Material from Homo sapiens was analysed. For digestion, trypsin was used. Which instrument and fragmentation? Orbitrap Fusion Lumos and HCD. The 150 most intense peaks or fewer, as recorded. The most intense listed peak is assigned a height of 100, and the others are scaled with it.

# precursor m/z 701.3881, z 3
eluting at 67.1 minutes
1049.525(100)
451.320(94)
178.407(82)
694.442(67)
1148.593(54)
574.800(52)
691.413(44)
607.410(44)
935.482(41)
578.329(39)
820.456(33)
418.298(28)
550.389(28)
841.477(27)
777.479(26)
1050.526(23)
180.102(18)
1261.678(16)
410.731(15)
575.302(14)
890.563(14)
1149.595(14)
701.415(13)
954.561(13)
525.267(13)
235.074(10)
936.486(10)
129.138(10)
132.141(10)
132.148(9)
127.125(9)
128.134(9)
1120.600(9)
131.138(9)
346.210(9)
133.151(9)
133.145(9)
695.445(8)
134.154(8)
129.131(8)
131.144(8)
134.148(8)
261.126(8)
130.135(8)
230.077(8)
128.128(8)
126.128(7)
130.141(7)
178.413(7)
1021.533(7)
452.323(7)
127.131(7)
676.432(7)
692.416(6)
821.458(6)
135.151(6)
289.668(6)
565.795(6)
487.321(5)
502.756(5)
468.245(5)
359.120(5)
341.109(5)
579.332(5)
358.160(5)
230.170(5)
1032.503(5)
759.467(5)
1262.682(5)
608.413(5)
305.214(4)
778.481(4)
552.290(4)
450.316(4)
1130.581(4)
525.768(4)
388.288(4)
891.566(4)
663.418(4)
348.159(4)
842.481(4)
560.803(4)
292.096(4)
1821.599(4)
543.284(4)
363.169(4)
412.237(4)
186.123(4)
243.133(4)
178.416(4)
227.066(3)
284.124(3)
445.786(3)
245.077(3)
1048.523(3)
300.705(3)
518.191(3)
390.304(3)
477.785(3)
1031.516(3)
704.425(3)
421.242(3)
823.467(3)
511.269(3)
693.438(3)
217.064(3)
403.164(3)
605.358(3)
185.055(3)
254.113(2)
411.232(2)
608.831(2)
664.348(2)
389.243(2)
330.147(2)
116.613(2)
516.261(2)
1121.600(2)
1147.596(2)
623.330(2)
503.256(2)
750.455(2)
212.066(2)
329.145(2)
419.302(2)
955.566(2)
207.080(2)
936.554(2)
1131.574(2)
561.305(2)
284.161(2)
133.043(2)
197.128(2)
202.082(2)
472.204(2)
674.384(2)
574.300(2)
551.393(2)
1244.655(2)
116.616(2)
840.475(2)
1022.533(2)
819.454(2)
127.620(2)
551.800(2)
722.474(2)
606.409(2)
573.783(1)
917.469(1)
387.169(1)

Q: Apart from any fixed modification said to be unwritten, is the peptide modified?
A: Yes, report a TMTpro tag on the N-terminus, carbamidomethylation on C2, oxidation on M9 and a TMTpro tag on K13.

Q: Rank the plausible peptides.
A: (+304.21)-IC(+57.02)LEDNVLM(+15.99)SGVK(+304.21)
Probability correct: 0.99
Runners-up: none

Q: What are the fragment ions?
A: 451.32 -> y1+, 550.39 -> y2+, 607.41 -> y3+, 694.44 -> y4+, 841.48 -> y5+, 421.24 -> y5++, 954.56 -> y6+, 477.79 -> y6++, 418.30 -> b1+, 578.33 -> b2+, 691.41 -> b3+, 820.46 -> b4+, 935.48 -> b5+, 1049.53 -> b6+, 1148.59 -> b7+, 1261.68 -> b8+, 676.43 -> y4-H2O+, 777.48 -> y5-CH4SO+, 823.47 -> y5-H2O+, 389.24 -> y5-CH4SO++, 412.24 -> y5-H2O++, 890.56 -> y6-CH4SO+, 936.55 -> y6-H2O+, 445.79 -> y6-CH4SO++, 917.47 -> b5-H2O+, 1031.52 -> b6-H2O+, 1032.50 -> b6-NH3+, 1130.58 -> b7-H2O+, 1244.66 -> b8-NH3+, 390.30 -> a1+, 663.42 -> a3+, 1021.53 -> a6+, 1120.60 -> a7+, 202.08 -> DN-CO internal, 207.08 -> M(+15.99)S-CO internal, 217.06 -> M(+15.99)S-H2O internal, 227.07 -> ED-H2O internal, 230.08 -> DN internal, 235.07 -> M(+15.99)S internal, 243.13 -> LE internal, 245.08 -> ED internal, 261.13 -> LM(+15.99) internal, 292.10 -> M(+15.99)SG internal, 329.15 -> DNV internal, 330.15 -> LM(+15.99)S-H2O internal, 341.11 -> EDN-H2O internal, 348.16 -> LM(+15.99)S internal, 358.16 -> LED internal, 359.12 -> EDN internal, 403.16 -> C(+57.02)LE internal, 472.20 -> LEDN internal, 518.19 -> C(+57.02)LED internal, 133.04 -> Imm-C(cam), 305.21 -> intact tag, 126.13 -> reporter, 127.13 -> reporter, 127.13 -> reporter, 128.13 -> reporter, 128.13 -> reporter, 129.13 -> reporter, 129.14 -> reporter, 130.14 -> reporter, 130.14 -> reporter, 131.14 -> reporter, 131.14 -> reporter, 132.14 -> reporter, 132.15 -> reporter, 133.15 -> reporter, 133.15 -> reporter, 134.15 -> reporter, 134.15 -> reporter, 135.15 -> reporter, 419.30 -> b1+ 13C, 452.32 -> y1+ 13C, 551.39 -> y2+ 13C, 579.33 -> b2+ 13C, 608.41 -> y3+ 13C, 692.42 -> b3+ 13C, 695.45 -> y4+ 13C, 778.48 -> y5-CH4SO+ 13C, 821.46 -> b4+ 13C, 842.48 -> y5+ 13C, 891.57 -> y6-CH4SO+ 13C, 936.49 -> b5+ 13C, 955.57 -> y6+ 13C, 1022.53 -> a6+ 13C, 1050.53 -> b6+ 13C, 1121.60 -> a7+ 13C, 1149.60 -> b7+ 13C, 1262.68 -> b8+ 13C

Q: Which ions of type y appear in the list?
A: y1, y2, y3, y4, y5 and y6.